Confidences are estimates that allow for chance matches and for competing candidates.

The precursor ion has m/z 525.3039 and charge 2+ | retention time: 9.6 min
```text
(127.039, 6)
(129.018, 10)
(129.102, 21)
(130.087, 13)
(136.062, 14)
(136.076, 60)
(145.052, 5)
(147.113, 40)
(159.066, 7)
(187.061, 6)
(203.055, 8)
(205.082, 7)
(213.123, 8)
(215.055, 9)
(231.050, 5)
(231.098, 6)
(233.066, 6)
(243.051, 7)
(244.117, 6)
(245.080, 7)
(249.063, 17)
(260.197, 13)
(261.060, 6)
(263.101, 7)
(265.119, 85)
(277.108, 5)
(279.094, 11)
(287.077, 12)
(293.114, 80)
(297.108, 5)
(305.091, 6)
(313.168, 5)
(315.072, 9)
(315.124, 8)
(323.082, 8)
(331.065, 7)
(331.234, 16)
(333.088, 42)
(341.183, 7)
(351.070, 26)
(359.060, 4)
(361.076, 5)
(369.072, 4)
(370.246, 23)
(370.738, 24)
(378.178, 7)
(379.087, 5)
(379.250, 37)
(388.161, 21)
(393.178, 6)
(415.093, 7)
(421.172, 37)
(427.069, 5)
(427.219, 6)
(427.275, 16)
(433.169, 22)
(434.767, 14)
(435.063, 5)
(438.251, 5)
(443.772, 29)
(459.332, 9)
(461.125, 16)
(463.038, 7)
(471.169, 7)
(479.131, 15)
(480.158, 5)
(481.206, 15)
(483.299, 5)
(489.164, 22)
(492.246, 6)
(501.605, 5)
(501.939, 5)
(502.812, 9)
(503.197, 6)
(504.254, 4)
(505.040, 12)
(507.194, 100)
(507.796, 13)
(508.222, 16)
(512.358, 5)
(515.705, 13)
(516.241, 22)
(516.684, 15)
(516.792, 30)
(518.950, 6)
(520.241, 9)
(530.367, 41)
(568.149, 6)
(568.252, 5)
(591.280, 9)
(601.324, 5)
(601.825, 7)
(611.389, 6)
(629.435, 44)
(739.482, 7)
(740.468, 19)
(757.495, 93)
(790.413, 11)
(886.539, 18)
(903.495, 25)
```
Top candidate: YEQVAKALK, 0.99
Modifications: none
Chemical formula: C48H80N12O14
Mass error: +1.5 ppm
Bonds covered: 8 of 8
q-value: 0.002
Protein match: Chloride intracellular channel protein 1 (CLIC1, O00299)
Protein positions: 233-241
Species: Homo sapiens
Annotated peaks: y1 = 147.113; y2 = 260.197; y3 = 331.234; y4 = 459.332; y5 = 530.367; y6 = 629.435; y7 = 757.495; y7^2 = 379.250; y8 = 886.539; y8^2 = 443.772; b2 = 293.114; b3 = 421.172; b4 = 520.241; b5 = 591.280; b7 = 790.413; b8 = 903.495; y1-H2O = 129.102; y1-NH3 = 130.087; y7-NH3 = 740.468; y7-NH3^2 = 370.738; y8-H2O^2 = 434.767; a2 = 265.119; a3 = 393.178; a4 = 492.246; p-NH3^2 = 516.792; int(VAKA) = 370.246; immonium Y = 136.076

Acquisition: The sample originates from Homo sapiens. The sample: strain: A375; material: melanoma cells; extract: MHC class I immunopeptides (mild acid elution); method: Orbitrap Astral, data dependent acquisition. Enzyme: none (no digestion step). The technique used to fragment the peptides was HCD.